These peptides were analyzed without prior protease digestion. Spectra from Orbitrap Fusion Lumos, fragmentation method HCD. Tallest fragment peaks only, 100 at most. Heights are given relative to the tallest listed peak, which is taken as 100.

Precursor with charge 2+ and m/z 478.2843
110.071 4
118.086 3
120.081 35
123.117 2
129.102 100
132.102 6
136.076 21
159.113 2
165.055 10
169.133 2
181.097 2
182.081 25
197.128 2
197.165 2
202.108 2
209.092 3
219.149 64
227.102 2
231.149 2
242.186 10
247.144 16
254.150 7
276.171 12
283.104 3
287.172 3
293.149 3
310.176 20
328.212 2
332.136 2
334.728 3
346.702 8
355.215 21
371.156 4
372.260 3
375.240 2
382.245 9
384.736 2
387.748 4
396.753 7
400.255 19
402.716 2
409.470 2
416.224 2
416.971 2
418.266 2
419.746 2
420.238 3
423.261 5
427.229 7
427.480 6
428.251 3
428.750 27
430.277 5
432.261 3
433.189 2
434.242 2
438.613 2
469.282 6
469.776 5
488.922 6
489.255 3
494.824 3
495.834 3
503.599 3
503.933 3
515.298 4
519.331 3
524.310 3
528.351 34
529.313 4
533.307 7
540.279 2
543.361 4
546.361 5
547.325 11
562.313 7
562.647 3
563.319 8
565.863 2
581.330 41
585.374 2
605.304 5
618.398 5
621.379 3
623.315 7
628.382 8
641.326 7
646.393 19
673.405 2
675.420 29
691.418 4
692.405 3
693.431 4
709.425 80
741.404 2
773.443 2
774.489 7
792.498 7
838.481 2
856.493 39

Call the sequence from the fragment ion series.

Neutral mass 954.554 Da (precursor m/z 478.2843, 2+).

y series, read from the C-terminus, beginning at water plus a proton (19.018):
y1 182.081: +163.063 = Y
y2 310.176: +128.095 = K
y3 423.261: +113.085 = L/I
y4 524.310: +101.049 = T
y5 581.330: +57.020 = G
y6 709.425: +128.095 = K
y7 856.493: +147.068 = F
The whole peptide (MH+) lies 99.07 above the last y ion, matching V

b ladder (N-terminus first), start = proton (1.007):
b2 247.144: +246.137 = tentatively F + V, order unknown
b3 375.240: +128.096 = K
b4 432.261: +57.021 = G
b5 533.307: +101.046 = T
b6 646.393: +113.086 = L/I
b7 774.489: +128.096 = K
End of the b ladder to MH+ - H2O: 163.06 = Y

The sequence assigned to this spectrum is VFKGTLKY, and its computed mass is 954.554 Da. The steps do not tell L from I, so the letters chosen there are not shown by the ladders.

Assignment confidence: almost certain, 99%
Annotated peaks: 709.425: y6, 219.149: a2, 581.330: y5, 856.493: y7, 120.081: imm(F), 428.750: y7²⁺, 182.081: y1, 136.076: imm(Y), 355.215: y6²⁺, 310.176: y2, 400.255: internal KGTL, 646.393: b6, 247.144: b2, 276.171: internal FK, 242.186: internal LK, 346.702: y6-NH3²⁺, 628.382: b6-H2O, 563.319: y5-H2O, 533.307: b5, 774.489: b7, 469.282: precursor-H2O²⁺, 618.398: a6, 469.776: precursor-NH3²⁺, 423.261: y3, 691.418: y6-H2O, 387.748: b7²⁺, 515.298: b5-H2O, 524.310: y4, 287.172: internal KGT, 420.238: y7-NH3²⁺, 432.261: b4, 293.149: y2-NH3, 838.481: y7-H2O, 434.242: internal FKGT, 375.240: b3, 419.746: y7-H2O²⁺